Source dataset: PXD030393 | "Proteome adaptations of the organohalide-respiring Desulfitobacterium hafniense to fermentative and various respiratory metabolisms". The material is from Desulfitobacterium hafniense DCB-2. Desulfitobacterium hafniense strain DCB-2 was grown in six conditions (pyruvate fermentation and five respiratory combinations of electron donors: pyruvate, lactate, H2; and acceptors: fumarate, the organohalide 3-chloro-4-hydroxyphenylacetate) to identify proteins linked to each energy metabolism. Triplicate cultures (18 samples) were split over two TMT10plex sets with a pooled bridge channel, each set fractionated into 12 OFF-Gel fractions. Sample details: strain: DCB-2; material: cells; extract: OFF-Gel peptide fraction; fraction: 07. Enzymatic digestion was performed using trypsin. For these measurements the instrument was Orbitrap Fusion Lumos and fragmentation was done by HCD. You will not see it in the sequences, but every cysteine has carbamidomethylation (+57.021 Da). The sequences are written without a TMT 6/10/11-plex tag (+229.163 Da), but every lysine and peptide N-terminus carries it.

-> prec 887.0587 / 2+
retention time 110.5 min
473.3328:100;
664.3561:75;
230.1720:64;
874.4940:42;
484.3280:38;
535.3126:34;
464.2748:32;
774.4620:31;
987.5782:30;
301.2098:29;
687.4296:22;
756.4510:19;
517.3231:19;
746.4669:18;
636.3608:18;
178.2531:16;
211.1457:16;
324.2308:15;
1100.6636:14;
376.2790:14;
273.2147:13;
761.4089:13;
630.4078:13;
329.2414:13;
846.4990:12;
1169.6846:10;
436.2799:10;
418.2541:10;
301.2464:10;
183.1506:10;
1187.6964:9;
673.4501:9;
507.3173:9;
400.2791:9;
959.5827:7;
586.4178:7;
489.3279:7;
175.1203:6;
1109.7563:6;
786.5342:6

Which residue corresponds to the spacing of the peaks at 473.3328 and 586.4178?
Spacing 113.0850 -> leucine or isoleucine (L/I), residue mass 113.0841.

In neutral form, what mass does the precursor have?
In daltons, 1772.103, from (m/z − 1.00728) × 2.

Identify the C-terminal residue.
K, lysine.

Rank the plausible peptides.
AYAEPLLISIPK (firm, 99%)

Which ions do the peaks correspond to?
{"y_1": 376.2790, "y_2": 473.3328, "y_3": 586.4178, "y_4": 673.4501, "y_5": 786.5342, "y_8": 1109.7563, "b_1": 301.2098, "b_2": 464.2748, "b_3": 535.3126, "b_4": 664.3561, "b_5": 761.4089, "b_6": 874.4940, "b_7": 987.5782, "b_8": 1100.6636, "b_9": 1187.6964, "b_9-H2O": 1169.6846, "a_1": 273.2147, "a_2": 436.2799, "a_3": 507.3173, "a_4": 636.3608, "a_6": 846.4990, "a_7": 959.5827, "PL-CO internal": 183.1506, "PL internal": 211.1457, "PLL internal": 324.2308, "intact tag": 230.1720}

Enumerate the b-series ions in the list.
b1, b2, b3, b4, b5, b6, b7, b8 and b9.